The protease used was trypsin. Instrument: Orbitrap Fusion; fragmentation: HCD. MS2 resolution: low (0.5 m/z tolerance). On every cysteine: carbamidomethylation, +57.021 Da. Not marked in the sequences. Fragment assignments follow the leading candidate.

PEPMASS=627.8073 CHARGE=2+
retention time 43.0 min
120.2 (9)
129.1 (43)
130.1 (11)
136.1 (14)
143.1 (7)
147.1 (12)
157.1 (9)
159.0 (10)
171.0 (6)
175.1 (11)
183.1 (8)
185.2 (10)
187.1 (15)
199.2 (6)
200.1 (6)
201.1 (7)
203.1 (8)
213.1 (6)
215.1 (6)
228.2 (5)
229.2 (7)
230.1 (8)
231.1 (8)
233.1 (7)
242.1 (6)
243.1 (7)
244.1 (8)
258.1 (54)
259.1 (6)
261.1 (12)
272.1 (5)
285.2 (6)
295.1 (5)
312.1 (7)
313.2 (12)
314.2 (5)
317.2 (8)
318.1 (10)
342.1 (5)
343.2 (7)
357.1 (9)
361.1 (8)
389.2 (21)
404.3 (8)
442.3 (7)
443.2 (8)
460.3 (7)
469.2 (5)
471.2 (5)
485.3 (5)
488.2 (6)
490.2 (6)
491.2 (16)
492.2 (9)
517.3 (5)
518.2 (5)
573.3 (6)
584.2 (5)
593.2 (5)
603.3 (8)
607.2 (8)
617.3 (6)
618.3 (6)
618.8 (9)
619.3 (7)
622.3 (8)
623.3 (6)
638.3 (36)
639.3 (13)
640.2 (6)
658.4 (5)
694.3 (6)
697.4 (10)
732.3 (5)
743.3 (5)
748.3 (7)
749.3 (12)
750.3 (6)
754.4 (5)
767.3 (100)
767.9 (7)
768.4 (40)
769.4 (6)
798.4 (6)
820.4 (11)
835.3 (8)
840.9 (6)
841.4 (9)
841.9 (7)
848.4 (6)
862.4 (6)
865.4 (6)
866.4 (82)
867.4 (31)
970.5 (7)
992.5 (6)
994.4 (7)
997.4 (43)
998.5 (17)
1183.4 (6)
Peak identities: y1 at 147.1, y3 at 317.2, y4 at 404.3, y5 at 491.2, y6 at 638.3, y7 at 767.3, y8 at 866.4, y9 at 997.4, b2 at 129.1, b3 at 258.1, b4 at 389.2, b5 at 488.2, b6 at 617.3, y2-H2O at 242.1, y2-NH3 at 243.1, y7-H2O at 749.3, y8-H2O at 848.4, a3 at 230.1, a4 at 361.1, a5 at 460.3, prec-H2O^2 at 618.8, Imm-F at 120.2, y6 M+1 at 639.3, y8 M+1 at 867.4, y9 M+1 at 998.5
Proposed peptide: AGEMVEFSSGLK (99%)
Modifications: none
Formula: C54H87N13O19S
Precursor mass error: +3.1 ppm
Bonds covered: 9 of 11
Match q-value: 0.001
Observed mass: 1253.600 Da
Residues the ladder does not order: A1-G2, G10-L11